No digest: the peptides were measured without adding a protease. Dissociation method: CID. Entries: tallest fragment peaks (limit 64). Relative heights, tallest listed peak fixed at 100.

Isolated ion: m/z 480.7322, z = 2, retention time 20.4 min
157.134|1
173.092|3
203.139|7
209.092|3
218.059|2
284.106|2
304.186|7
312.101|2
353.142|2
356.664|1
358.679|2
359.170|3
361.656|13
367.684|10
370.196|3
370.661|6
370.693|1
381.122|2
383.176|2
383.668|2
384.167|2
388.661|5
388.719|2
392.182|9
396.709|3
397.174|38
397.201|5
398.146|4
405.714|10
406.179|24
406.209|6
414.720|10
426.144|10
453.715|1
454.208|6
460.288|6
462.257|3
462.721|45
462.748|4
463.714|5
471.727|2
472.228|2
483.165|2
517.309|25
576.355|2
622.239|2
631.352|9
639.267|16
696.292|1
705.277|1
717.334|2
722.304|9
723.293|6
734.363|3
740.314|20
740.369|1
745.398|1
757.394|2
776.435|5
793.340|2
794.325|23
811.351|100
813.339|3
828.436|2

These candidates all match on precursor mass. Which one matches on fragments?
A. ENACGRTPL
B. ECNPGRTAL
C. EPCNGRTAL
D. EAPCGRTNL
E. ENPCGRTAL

EPCNGRTAL, listed as C.

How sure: 99%
Explained peaks:
mz,ion
173.092,internal TA
203.139,y2
209.092,b2-H2O
218.059,internal CN
304.186,y3
312.101,b3-H2O
358.679,y7-H2O²⁺
359.170,y7-NH3²⁺
367.684,y7²⁺
370.661,b7-H2O²⁺
406.179,b8-H2O²⁺
426.144,b4-H2O
460.288,y4
471.727,prec-H2O²⁺
472.228,prec-H2O²⁺ iso1
483.165,b5-H2O
517.309,y5
631.352,y6
639.267,b6-H2O
717.334,y7-NH3
734.363,y7
740.314,b7-H2O
811.351,b8-H2O